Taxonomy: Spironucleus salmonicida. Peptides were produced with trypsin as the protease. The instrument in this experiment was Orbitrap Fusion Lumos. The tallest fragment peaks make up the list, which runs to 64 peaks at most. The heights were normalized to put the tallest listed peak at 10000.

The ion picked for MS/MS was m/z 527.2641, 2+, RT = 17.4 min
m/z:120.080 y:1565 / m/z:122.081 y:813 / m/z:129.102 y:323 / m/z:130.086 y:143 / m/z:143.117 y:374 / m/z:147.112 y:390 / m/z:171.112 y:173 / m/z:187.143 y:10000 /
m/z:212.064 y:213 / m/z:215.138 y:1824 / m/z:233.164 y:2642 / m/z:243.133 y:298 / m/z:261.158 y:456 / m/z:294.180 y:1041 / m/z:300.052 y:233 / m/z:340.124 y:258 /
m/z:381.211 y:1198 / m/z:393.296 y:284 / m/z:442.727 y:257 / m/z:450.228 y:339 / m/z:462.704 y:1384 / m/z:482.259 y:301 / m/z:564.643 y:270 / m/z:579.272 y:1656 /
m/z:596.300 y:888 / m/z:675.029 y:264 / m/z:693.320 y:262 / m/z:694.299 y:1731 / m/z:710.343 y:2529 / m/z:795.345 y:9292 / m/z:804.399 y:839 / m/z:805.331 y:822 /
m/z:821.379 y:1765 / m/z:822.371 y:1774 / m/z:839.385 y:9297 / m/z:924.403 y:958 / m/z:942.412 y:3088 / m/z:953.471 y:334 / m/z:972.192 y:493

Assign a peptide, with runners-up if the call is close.
#1 TLENNTSFK - 99%

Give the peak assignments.
* 120.080 = Imm-F
* 129.102 = y1-18
* 130.086 = y1-17
* 147.112 = y1
* 187.143 = a2
* 215.138 = b2
* 243.133 = internal LE
* 294.180 = y2
* 381.211 = y3
* 482.259 = y4
* 579.272 = y5-17
* 596.300 = y5
* 693.320 = y6-17
* 710.343 = y6
* 821.379 = y7-18
* 839.385 = y7

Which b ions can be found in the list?
b2.

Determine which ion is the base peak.
The peak at m/z 187.143 comes from a2, that is, the first 2 residues (TL), charge 1+, minus CO.